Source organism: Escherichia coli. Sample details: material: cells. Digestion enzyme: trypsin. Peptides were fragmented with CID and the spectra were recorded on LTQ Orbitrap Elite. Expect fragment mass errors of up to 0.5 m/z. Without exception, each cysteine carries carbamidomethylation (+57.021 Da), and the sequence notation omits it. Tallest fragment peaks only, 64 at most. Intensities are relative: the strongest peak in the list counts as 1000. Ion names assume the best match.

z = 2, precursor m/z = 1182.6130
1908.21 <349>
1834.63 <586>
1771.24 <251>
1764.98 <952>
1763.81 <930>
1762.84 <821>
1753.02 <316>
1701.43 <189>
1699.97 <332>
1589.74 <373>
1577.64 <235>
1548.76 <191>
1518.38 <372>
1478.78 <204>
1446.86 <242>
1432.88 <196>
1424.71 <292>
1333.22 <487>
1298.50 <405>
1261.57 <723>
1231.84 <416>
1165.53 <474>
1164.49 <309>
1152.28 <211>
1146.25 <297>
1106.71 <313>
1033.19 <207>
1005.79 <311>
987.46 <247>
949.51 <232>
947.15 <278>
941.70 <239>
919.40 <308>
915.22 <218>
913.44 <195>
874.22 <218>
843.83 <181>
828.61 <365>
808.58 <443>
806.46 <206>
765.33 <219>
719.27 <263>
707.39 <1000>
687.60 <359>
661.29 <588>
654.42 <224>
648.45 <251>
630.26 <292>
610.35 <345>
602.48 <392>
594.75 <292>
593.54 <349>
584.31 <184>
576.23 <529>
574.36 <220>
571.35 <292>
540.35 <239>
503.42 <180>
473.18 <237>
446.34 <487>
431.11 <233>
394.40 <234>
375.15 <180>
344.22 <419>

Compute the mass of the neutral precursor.
In daltons, 2363.211, from (m/z − 1.00728) × 2.

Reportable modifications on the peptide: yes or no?
Yes, it carries cyclisation to pyroglutamate on the N-terminus and oxidation on M7.

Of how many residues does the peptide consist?
Residues: 21.

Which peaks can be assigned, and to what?
1763.81: y16 iso1
1762.84: y16
1261.57: y11
446.34: y4
1231.84: b11
602.48: b5
828.61: b7-H2O
593.54: y5
1005.79: y9
1446.86: b13
574.36: a5
584.31: b5-H2O
375.15: y3
503.42: a4

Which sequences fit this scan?
(pyro)-QKQYAPM(ox)SVAQQSLVLFAAER
Posterior probability: 99%

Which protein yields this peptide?
ATP synthase subunit alpha (atpA, P0ABB2), residues 433 to 453.

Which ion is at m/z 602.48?
The m/z 602.48 peak is b5, meaning the first 5 residues (QKQYA), charge 1+.

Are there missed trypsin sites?
Missed sites: 1, after K2.